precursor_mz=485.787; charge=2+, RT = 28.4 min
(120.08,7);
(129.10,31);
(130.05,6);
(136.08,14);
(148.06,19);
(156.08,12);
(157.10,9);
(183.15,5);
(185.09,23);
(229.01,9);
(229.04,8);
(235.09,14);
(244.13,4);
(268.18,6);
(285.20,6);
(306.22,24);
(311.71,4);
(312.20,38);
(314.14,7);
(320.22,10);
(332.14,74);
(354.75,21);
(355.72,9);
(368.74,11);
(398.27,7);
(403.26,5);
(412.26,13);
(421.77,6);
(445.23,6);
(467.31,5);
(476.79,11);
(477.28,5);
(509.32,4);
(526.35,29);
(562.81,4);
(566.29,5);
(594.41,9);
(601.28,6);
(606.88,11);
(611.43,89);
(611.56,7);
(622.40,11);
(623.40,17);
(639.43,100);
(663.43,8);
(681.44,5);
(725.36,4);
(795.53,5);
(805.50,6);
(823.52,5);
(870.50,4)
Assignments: 148.06 -> y(1) +E; 235.09 -> y(2) +S; 332.14 -> y(3) +P; 445.23 -> y(4) +L; 285.20 -> b(2) +KR; 526.35 -> b(4) +IQ; 639.43 -> b(5) +L; 320.22 -> b(5)²⁺; 368.74 -> b(6)²⁺ +P; 823.52 -> b(7) +S; 412.26 -> b(7)²⁺; 130.05 -> y(1)-H2O; 314.14 -> y(3)-H2O; 268.18 -> b(2)-NH3; 509.32 -> b(4)-NH3; 622.40 -> b(5)-NH3; 311.71 -> b(5)-NH3²⁺; 805.50 -> b(7)-H2O; 403.26 -> b(7)-H2O²⁺; 611.43 -> a(5); 476.79 -> parent-H2O²⁺; 477.28 -> parent-NH3²⁺; 157.10 -> int(PS-CO); 185.09 -> int(PS)
First choice: KRIQLPSE - confident, 99%
Share of listed intensity explained: 63% | Bond coverage: 5 of 7 | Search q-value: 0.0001 | Taxon: Homo sapiens | Neutral mass: 969.559 Da

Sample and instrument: The material is from Homo sapiens. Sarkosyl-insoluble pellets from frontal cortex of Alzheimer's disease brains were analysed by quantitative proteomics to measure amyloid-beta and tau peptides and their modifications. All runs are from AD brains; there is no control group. Sample details: material: frontal cortex; clinical group: Alzheimer's disease. enzyme=Lys-N. Precursors were fragmented using HCD; instrument: Orbitrap Eclipse.